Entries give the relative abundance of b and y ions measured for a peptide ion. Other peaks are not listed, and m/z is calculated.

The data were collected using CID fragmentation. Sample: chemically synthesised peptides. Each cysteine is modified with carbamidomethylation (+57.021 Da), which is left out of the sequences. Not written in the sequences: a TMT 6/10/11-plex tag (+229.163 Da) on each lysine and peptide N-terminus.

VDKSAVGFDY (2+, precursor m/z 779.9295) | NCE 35
689.3926|100 (b9++)
529.8342|12 (b6++)
444.2656|11 (b2+)
631.8791|10 (b8++)
480.2999|9 (b5++)
558.3004|9 (y8++)
615.8138|9 (y9++)
1115.6825|7 (b7+)
888.5555|6 (b4+)
758.3356|4 (y7+)
329.2386|2 (b1+)
671.3035|2 (y6+)
959.5926|2 (b5+)
1058.6610|2 (b6+)
1230.6204|2 (y9+)

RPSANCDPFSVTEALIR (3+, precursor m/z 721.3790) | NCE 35
515.7505|100 (b7++)
1132.6361|34 (y10+)
702.4145|7 (y6+)
637.8111|6 (b9++)
888.5149|6 (y8+)
624.3351|5 (y11++)
881.4250|5 (b14++)
472.3242|4 (y4+)
681.3271|4 (b10++)
845.9064|4 (b13++)
937.9670|4 (b15++)
1030.4938|4 (b7+)
564.2769|3 (b8++)
801.4828|3 (y7+)
888.9329|3 (y16++)
994.5091|3 (b16++)
386.2713|2 (b1+)
458.2370|2 (b6++)
566.8217|2 (y10++)
601.3668|2 (y5+)
1035.5834|2 (y9+)
378.2217|1 (b5++)
444.7611|1 (y8++)
704.3505|1 (y12++)
730.8613|1 (b11++)
781.3851|1 (b12++)

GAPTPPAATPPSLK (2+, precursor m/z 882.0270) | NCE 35
770.4974|100 (y5+)
1207.7247|56 (y10+)
993.5566|46 (b9+)
556.3292|37 (b4+)
604.3660|31 (y10++)
358.2288|22 (b2+)
1405.8252|21 (y12+)
821.4719|12 (b7+)
892.5090|12 (b8+)
673.4446|11 (y4+)
871.5450|11 (y6+)
942.5822|9 (y7+)
1110.6720|9 (y9+)
376.2757|8 (y1+)
287.1917|6 (b1+)
576.3918|6 (y3+)
1387.7783|6 (b13+)
489.3598|4 (y2+)
455.2816|3 (b3+)
703.4163|3 (y12++)
738.9348|3 (y13++)
1013.6193|3 (y8+)
1274.6942|3 (b12+)
1308.7725|2 (y11+)

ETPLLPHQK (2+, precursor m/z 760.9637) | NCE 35
738.4460|100 (y4+)
783.4814|50 (b5+)
670.3973|30 (b4+)
1061.6669|29 (y7+)
460.2605|19 (b2+)
504.3343|15 (y2+)
359.2128|14 (b1+)
1162.7146|11 (y8+)
376.2757|10 (y1+)
851.5300|9 (y5+)
1017.5930|8 (b7+)
641.3932|7 (y3+)
1145.6516|5 (b8+)
531.3371|3 (y7++)
581.8609|3 (y8++)
369.7266|2 (y4++)
573.3295|2 (b8++)
964.6141|2 (y6+)
880.5341|1 (b6+)

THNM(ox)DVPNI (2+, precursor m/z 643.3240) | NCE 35
943.4505|100 (b6+)
343.1976|45 (y3+)
577.7767|20 (b8++)
472.2289|13 (b6++)
844.3821|5 (b5+)
422.6947|4 (b5++)
520.7552|4 (b7++)
246.1448|2 (y2+)
442.2660|2 (y4+)
468.2768|2 (b2+)
582.3197|1 (b3+)
729.3551|1 (b4+)

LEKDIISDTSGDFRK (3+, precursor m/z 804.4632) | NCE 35
340.2263|100 (y3++)
520.2903|94 (y7++)
734.4039|61 (y11++)
866.9721|61 (b12++)
472.7945|58 (b4++)
679.4453|54 (y3+)
686.9080|50 (b8++)
944.5817|42 (b4+)
1372.8088|41 (b8+)
376.2757|28 (y1+)
1732.9369|24 (b12+)
1039.5734|19 (y7+)
529.3365|16 (b5++)
1018.5569|15 (b14++)
970.5463|13 (y13++)
585.8785|11 (b6++)
1035.0676|10 (y14++)
677.8618|8 (y10++)
1241.6323|8 (y9+)
472.2969|7 (b2+)
629.3946|7 (b7++)
737.4319|7 (b9++)
1170.7499|7 (b6+)
621.3198|6 (y9++)
780.9479|6 (b10++)
1467.8004|6 (y11+)
343.2543|5 (b1+)
791.9174|5 (y12++)
1057.6658|5 (b5+)
1354.7164|5 (y10+)
577.8038|4 (y8++)
829.5547|4 (b3+)
851.4937|4 (y5+)
938.5257|4 (y6+)
1154.6003|4 (y8+)
397.7397|3 (y4++)
415.2810|3 (b3++)
794.4722|3 (y4+)
469.7665|2 (y6++)
532.3768|2 (y2+)
809.4586|2 (b11++)
940.5063|2 (b13++)
1257.7819|2 (b7+)
266.6920|1 (y2++)
1473.8564|1 (b9+)